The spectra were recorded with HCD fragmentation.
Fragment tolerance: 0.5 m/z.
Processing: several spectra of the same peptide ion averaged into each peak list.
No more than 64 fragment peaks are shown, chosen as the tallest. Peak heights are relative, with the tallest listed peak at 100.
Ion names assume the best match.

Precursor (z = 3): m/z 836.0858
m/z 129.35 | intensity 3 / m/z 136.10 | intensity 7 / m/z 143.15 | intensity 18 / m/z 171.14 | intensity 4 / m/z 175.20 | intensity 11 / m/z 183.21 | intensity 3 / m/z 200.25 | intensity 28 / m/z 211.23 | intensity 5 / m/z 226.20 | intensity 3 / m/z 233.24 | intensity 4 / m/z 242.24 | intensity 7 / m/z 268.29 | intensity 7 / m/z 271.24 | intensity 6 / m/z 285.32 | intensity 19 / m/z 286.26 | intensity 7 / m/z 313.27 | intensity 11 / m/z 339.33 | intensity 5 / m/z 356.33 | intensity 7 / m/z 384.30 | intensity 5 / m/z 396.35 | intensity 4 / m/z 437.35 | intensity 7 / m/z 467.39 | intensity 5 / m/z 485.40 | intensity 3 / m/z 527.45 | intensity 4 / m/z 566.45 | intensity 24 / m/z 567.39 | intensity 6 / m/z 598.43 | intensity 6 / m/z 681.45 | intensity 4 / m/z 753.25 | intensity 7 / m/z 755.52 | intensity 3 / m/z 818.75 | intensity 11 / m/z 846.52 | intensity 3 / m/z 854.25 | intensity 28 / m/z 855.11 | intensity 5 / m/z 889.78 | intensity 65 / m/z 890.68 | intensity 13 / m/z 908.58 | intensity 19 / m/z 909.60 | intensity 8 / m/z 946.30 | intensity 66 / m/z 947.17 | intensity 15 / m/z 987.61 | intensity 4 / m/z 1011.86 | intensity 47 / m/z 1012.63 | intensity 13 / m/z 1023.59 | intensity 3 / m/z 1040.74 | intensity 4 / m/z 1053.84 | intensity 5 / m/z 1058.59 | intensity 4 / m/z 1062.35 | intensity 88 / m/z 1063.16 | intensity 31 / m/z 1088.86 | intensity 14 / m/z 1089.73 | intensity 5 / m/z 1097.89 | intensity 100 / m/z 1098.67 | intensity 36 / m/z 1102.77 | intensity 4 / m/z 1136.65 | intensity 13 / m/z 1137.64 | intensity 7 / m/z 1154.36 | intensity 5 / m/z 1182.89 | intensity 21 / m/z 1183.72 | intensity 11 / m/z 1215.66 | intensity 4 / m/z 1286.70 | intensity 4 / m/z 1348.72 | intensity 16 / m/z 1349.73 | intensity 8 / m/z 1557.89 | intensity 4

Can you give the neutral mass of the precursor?
Take the m/z, subtract 1.00728, multiply what remains by 3, and you get 2505.236 Da.

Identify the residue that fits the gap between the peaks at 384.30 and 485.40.
The difference is 101.10, which corresponds to threonine (T), residue mass 101.05.

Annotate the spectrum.
175.20 (y1 +R), 437.35 (y3 +YV), 566.45 (y4 +E), 681.45 (y5 +D), 908.58 (y7 +NI), 1023.59 (y8 +D), 1136.65 (y9 +I), 1348.72 (y11 +PD), 753.25 (y12(2+) +R), 818.75 (y13(2+) +M), 854.25 (y14(2+) +A), 889.78 (y15(2+) +A), 946.30 (y16(2+) +I), 1011.86 (y17(2+) +M), 1062.35 (y18(2+) +T), 1097.89 (y19(2+) +A), 1154.36 (y20(2+) +L), 1182.89 (y21(2+) +G), 143.15 (b2 +AA), 200.25 (b3 +G), 313.27 (b4 +L), 384.30 (b5 +A), 485.40 (b6 +T), 1088.86 (y19-H2O(2+)), 467.39 (b6-H2O), 598.43 (b7-H2O), 285.32 (a4), 356.33 (a5), 136.10 (imm(Y)), 567.39 (y4 M+1), 909.60 (y7 M+1), 1137.64 (y9 M+1), 1349.73 (y11 M+1)

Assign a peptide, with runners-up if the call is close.
* AAGLATMIAAMRPDIDNIDEYVR | high, 99%

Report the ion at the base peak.
mz=1097.89; ion=y19(2+); description=the last 19 residues (ATMIAAMRPDIDNIDEYVR), charge 2+

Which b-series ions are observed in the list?
b2, b3, b4, b5 and b6.

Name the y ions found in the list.
y1, y3, y4, y5, y7, y8, y9, y11, y12, y13, y14, y15, y16, y17, y18, y19, y20 and y21.

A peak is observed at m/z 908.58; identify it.
The signal at m/z 908.58 is annotated y7: the last 7 residues (NIDEYVR), charge 1+.